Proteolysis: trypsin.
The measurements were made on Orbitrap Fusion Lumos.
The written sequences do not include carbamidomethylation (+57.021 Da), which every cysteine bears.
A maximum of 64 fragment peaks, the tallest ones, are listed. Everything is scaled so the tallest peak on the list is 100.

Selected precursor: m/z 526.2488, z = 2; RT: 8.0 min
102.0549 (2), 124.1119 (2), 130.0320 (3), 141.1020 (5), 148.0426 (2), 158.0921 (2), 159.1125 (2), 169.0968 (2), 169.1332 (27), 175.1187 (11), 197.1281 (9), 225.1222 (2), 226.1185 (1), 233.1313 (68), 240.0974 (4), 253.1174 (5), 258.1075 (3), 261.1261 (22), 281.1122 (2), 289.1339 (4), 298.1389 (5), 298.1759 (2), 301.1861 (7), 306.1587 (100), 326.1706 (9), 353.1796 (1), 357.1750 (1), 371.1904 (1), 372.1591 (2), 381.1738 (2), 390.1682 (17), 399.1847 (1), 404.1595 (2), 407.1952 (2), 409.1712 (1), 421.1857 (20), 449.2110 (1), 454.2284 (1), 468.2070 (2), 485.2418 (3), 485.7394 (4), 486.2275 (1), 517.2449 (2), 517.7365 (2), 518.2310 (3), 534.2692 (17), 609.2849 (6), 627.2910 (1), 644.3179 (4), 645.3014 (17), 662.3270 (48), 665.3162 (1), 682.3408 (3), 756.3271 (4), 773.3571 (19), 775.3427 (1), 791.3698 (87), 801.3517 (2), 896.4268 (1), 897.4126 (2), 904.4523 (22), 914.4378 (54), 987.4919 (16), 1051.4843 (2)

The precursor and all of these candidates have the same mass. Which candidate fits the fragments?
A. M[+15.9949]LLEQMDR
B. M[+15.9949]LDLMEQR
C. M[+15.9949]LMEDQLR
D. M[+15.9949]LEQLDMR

M[+15.9949]LEQLDMR, choice D. Matched b and y ions by option: 5 for A, 4 for B, 4 for C and 10 for D.

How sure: confident
Peak assignments:
E immonium	102.0549
y1-17	158.0921
y1	175.1187
b2-64	197.1281
a2	233.1313
int. EQ-18	240.0974
int. EQ	258.1075
b2	261.1261
y2-17	289.1339
y2	306.1587
b3-64	326.1706
int. LEQ-18	353.1796
int. QLD	357.1750
int. LEQ	371.1904
b3-18	372.1591
b3	390.1682
y3-17	404.1595
y3	421.1857
b4-64	454.2284
p-18^2+	517.2449
p-17^2+	517.7365
b4	518.2310
y4	534.2692
y5-18	644.3179
y5-17	645.3014
y5	662.3270
b6-64	682.3408
y6-18	773.3571
y6	791.3698
y7	904.4523
p	1051.4843